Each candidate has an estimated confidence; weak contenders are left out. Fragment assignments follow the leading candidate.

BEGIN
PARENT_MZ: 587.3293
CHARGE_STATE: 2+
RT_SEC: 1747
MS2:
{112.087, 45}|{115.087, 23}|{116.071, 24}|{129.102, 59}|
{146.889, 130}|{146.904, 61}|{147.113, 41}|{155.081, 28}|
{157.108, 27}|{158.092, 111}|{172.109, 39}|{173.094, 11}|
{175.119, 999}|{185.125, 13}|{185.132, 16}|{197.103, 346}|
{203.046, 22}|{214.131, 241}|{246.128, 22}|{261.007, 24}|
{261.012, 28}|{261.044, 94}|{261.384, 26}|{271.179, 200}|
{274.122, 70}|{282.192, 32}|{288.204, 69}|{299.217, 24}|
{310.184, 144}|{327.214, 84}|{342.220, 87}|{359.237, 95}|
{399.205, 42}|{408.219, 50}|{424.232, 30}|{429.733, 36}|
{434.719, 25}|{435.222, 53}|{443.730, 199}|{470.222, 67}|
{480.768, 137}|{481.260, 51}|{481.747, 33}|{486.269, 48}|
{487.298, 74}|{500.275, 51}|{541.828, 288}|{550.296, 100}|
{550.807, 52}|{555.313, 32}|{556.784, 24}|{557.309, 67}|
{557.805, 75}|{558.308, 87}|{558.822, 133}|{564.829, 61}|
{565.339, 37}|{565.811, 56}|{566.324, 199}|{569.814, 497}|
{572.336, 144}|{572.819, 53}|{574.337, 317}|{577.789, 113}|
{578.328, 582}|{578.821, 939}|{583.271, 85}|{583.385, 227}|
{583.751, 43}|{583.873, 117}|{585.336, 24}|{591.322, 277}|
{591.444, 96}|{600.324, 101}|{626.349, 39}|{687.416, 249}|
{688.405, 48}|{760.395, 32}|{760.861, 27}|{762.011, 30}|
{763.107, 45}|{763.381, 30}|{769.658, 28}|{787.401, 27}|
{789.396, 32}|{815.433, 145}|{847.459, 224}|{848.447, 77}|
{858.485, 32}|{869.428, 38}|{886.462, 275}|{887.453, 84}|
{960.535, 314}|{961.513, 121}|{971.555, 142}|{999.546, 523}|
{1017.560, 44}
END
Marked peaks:
y1 +R: 175.119
y2 +L: 288.204
y3 +A: 359.237
y4 +Q: 487.298
y5 +S: 574.337
y6 +L: 687.416
y7 +C[Carbamidomethyl]: 847.459
y7²⁺: 424.232
y8 +L: 960.535
y8²⁺: 480.768
y9²⁺ +R: 558.822
b2 +GR: 214.131
b3 +L: 327.214
b5 +C[Carbamidomethyl]L: 600.324
b7 +SQ: 815.433
b7²⁺: 408.219
b8 +A: 886.462
b8²⁺: 443.730
b9 +L: 999.546
b9²⁺: 500.275
y1-H2O: 157.108
y1-NH3: 158.092
y2-NH3: 271.179
y5-NH3: 557.309
y9-NH3²⁺: 550.296
b2-NH3: 197.103
b3-NH3: 310.184
b4-NH3: 470.222
b7-H2O²⁺: 399.205
b8-NH3: 869.428
b8-H2O²⁺: 434.719
b8-NH3²⁺: 435.222
a3: 299.217
a5: 572.336
a9: 971.555
parent-H2O²⁺: 578.328
parent-NH3²⁺: 578.821
internal LC[Carbamidomethyl]-CO: 246.128
internal LC[Carbamidomethyl]: 274.122
Imm-R-NH3: 112.087
Proposed peptide: GRLC[Carbamidomethyl]LSQALR, 0.99
Theoretical neutral mass: 1172.6448 Da
Mass error: -0.7 ppm
Backbone bonds with an ion: 9 of 9
Neutral mass: 1172.644 Da

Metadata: The sample: run type: standard. Fragmentation method: HCD. The sample consists of synthetic peptides.